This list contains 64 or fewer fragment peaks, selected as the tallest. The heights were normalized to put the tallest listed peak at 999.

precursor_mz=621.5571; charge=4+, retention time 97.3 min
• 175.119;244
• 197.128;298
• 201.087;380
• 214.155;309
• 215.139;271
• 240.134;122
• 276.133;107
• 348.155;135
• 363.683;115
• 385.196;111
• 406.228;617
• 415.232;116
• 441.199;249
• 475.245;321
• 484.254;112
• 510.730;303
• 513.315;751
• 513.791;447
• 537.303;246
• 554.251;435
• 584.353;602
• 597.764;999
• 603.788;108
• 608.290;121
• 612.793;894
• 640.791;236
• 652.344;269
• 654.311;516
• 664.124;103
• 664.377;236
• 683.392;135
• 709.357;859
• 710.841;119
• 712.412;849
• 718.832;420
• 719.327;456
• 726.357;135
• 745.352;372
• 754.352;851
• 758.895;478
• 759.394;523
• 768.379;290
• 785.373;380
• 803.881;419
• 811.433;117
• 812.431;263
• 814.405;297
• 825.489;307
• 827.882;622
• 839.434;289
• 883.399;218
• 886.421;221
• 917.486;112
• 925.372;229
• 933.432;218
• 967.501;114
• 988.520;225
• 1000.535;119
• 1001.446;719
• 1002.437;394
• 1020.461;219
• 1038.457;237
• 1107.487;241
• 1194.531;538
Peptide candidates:
  QKSPLFQFAEISSSTSHSDASTK (99%)
Elemental formula: C107H167N29O39; Precursor mass error: +0.7 ppm; Bond coverage: 11 of 22; Species: Homo sapiens; Precursor neutral mass: 2482.199 Da; Stretches of unproven order: Q1-Q7, T15-S16, S18-D19, A20-K23
Fragment matches: 406.228 (y4+), 608.290 (y6+), 745.352 (y7+), 933.432 (y9+), 1020.461 (y10+), 510.730 (y10++), 1107.487 (y11+), 554.251 (y11++), 1194.531 (y12+), 597.764 (y12++), 654.311 (y13++), 718.832 (y14++), 754.352 (y15++), 827.882 (y16++), 415.232 (b7++), 1002.437 (y10-H2O+), 883.399 (y17-NH3++), 240.134 (b2-NH3+), 537.303 (b5-NH3+), 683.392 (b6-H2O+), 811.433 (b7-H2O+), 812.431 (b7-NH3+), 348.155 (int(FAE)), 719.327 (y14++ M+1)

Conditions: Species: Homo sapiens. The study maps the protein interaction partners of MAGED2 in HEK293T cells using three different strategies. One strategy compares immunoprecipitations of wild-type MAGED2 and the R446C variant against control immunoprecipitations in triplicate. Experimental condition: strain: HEK293T; material: cells. Proteins were proteolysed with trypsin. MS/MS fragmentation: HCD.